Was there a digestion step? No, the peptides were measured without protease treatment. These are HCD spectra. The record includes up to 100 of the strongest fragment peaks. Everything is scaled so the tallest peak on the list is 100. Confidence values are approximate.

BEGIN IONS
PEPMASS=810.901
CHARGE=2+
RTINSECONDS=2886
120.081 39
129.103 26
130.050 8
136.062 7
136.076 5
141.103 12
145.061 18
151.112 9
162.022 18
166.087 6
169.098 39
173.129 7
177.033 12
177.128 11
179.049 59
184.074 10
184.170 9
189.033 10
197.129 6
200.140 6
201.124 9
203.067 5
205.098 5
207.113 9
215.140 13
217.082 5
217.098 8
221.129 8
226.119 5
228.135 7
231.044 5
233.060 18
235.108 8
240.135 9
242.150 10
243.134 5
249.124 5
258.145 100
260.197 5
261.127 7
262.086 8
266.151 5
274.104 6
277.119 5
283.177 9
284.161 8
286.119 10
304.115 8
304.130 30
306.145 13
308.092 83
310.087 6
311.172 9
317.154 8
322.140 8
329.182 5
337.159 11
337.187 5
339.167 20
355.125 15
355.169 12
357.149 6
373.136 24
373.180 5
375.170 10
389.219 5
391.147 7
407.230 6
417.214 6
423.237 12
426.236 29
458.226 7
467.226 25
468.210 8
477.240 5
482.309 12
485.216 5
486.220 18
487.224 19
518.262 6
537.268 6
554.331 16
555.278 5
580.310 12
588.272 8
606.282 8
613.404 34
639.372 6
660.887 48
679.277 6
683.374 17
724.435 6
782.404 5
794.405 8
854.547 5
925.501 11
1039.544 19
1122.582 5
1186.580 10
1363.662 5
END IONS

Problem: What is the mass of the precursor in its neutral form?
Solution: 1619.787 Da; that is (m/z − 1.00728) times 2.

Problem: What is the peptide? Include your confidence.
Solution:
* FSSLM(ox)NLEEKPAPAA	confident

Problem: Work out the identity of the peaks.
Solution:
y3	258.145
y4	329.182
y5	426.236
y6	554.331
y7	683.374
y9	925.501
y10	1039.544
y11	1186.580
b2	235.108
b3	322.140
b12	1363.662
y3-H2O	240.135
y4-H2O	311.172
y8-H2O	794.405
y11-CH4SO	1122.582
b2-H2O	217.098
b3-H2O	304.130
b4-H2O	417.214
b5-CH4SO	518.262
b6-NH3	679.277
a2	207.113
PAP internal	266.151
PAPA internal	337.187
LM(ox)N internal	375.170
NLEE internal	486.220
immonium F	120.081

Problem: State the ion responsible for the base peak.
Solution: Peak m/z 258.145 -> y3: the last 3 residues (PAA), charge 1+.

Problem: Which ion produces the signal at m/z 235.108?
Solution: The ion observed at m/z 235.108 is b2. It represents the first 2 residues (FS), charge 1+.

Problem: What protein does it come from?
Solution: Apolipoprotein A-II (Apoa2, P09813), residues 87 to 101.